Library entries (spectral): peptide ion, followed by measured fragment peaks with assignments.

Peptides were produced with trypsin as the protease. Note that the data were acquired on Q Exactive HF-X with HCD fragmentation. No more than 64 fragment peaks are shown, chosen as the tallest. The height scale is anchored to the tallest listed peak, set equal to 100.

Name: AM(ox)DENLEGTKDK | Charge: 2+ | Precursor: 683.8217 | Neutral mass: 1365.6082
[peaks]
- 110.073|18
- 127.088|14
- 129.104|23 = y1-18
- 130.088|13 = y1-17
- 138.057|89
- 147.115|27 = y1
- 155.084|22 = b2-64
- 175.122|8
- 201.126|21
- 202.056|40
- 217.363|13
- 219.082|46 = b2
- 225.046|6
- 229.120|31
- 239.095|6
- 262.143|30 = y2
- 270.112|11 = b3-64
- 300.920|15
- 300.961|11
- 301.132|7
- 334.111|34 = b3
- 355.074|19
- 358.169|7
- 359.034|15
- 359.121|6
- 390.239|10 = y3
- 417.217|6
- 417.305|9
- 429.096|27
- 463.155|10 = b4
- 548.311|54 = y5
- 574.779|17 = y10^2
- 576.252|6
- 577.200|7 = b5
- 616.305|15 = y11-64^2
- 616.797|6
- 626.286|9 = b6-64
- 634.294|7
- 642.818|14
- 643.312|18
- 648.301|18 = y11^2
- 651.822|100 = precursor-64^2
- 659.347|12 = y6-18
- 665.837|7
- 666.308|9
- 674.347|14
- 674.834|31
- 677.355|38 = y6
- 691.365|7
- 790.438|20 = y7
- 874.428|8
- 904.488|33 = y8
- 905.475|15
- 921.452|6
- 1007.485|7
- 1008.506|12
- 1016.514|7
- 1033.531|22 = y9
- 1052.528|9
- 1053.517|6
- 1131.533|10 = y10-17
- 1137.541|11
- 1148.554|81 = y10
- 1220.489|7
$$$$
Confidence: almost certain